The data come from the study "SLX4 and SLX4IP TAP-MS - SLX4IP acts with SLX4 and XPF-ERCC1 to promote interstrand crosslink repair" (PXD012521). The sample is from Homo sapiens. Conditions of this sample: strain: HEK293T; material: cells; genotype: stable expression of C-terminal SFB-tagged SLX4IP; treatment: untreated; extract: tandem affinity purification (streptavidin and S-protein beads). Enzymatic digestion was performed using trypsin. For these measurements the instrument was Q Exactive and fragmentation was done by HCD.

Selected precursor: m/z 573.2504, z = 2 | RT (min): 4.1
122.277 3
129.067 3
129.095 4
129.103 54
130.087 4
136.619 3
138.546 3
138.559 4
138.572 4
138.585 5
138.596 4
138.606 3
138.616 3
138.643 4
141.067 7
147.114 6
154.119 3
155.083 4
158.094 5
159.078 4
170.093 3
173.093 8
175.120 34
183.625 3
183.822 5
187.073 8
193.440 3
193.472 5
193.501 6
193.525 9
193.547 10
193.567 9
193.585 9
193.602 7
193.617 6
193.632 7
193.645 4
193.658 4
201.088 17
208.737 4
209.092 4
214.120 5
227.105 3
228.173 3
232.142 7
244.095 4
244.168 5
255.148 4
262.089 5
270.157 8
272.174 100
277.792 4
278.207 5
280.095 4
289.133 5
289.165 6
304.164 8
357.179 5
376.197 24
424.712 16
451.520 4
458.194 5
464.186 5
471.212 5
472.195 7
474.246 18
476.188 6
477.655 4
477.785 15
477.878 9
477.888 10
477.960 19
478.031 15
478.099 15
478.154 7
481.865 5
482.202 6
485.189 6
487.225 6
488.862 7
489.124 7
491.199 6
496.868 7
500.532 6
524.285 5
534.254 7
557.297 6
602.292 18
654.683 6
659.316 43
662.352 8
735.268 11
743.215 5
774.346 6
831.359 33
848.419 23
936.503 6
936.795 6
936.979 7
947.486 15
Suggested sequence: ADQGDGPEGSGR - high
Chemical formula: C43H68N16O21 | Theoretical neutral mass: 1144.4745 Da | Error: +10.3 ppm | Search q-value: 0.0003 | Protein match: BRCA1-A complex subunit RAP80 (UIMC1, Q96RL1) | Protein's organism: Homo sapiens | Stretches of unproven order: A1-D2, P7-E8, G9-S10
Peak labels:
y1 +R: 175.120
y2 +G: 232.142
y4 +GS: 376.197
y6 +PE: 602.292
y7 +G: 659.316
y8 +D: 774.346
y9 +G: 831.359
b2 +AD: 187.073
y1-NH3: 158.094
y5-H2O: 487.225
y10-H2O^2: 471.212
a2: 159.078